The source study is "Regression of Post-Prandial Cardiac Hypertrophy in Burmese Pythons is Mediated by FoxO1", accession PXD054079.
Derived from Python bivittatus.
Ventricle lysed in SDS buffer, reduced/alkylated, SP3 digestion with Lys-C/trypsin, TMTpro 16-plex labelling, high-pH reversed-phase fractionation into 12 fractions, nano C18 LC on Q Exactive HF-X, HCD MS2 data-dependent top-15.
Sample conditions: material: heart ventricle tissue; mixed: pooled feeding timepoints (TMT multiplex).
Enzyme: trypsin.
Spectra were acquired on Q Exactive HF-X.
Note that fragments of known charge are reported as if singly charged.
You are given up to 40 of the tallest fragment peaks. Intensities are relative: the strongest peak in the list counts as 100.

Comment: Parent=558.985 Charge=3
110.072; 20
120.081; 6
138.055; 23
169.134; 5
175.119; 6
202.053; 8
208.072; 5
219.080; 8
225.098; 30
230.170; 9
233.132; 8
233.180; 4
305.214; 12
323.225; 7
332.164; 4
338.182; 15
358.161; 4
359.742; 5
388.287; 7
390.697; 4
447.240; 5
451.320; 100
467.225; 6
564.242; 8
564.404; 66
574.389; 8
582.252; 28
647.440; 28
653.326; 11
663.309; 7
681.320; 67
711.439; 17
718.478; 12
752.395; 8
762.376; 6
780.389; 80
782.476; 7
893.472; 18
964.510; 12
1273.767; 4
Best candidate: SHLEDVVLAM[Oxidation]LK[TMTpro] (0.99)
Modified residues: oxidation on M10 and a TMTpro tag on K12
Calculated monoisotopic mass: 1673.9347 Da
Protein: Annexin (ANXA1, A0A9F2Q3T3)
Protein positions: 97-108
Organism: Python bivittatus
Precursor neutral mass: 1673.933 Da
Order taken from the database: S1-H2
Identified fragments:
110.072; 20 "imm. H"
120.081; 6 "n/a"
138.055; 23 "n/a"
169.134; 5 "n/a"
175.119; 6 "n/a"
202.053; 8 "n/a"
208.072; 5 "n/a"
219.080; 8 "int. AM[Oxidation]"
225.098; 30 "b2"
230.170; 9 "n/a"
233.132; 8 "n/a"
233.180; 4 "n/a"
305.214; 12 "tag ion"
323.225; 7 "n/a"
332.164; 4 "int. LAM[Oxidation]"
338.182; 15 "b3"
358.161; 4 "int. LED"
359.742; 5 "n/a"
388.287; 7 "n/a"
390.697; 4 "b7++"
447.240; 5 "b8++"
451.320; 100 "y1"
467.225; 6 "b4"
564.242; 8 "b5-H2O"
564.404; 66 "y2"
574.389; 8 "n/a"
582.252; 28 "b5"
647.440; 28 "y3-CH4SO"
653.326; 11 "a6"
663.309; 7 "b6-H2O"
681.320; 67 "b6"
711.439; 17 "y3"
718.478; 12 "y4-CH4SO"
752.395; 8 "a7"
762.376; 6 "b7-H2O"
780.389; 80 "b7"
782.476; 7 "y4"
893.472; 18 "b8"
964.510; 12 "b9"
1273.767; 4 "y9-CH4SO"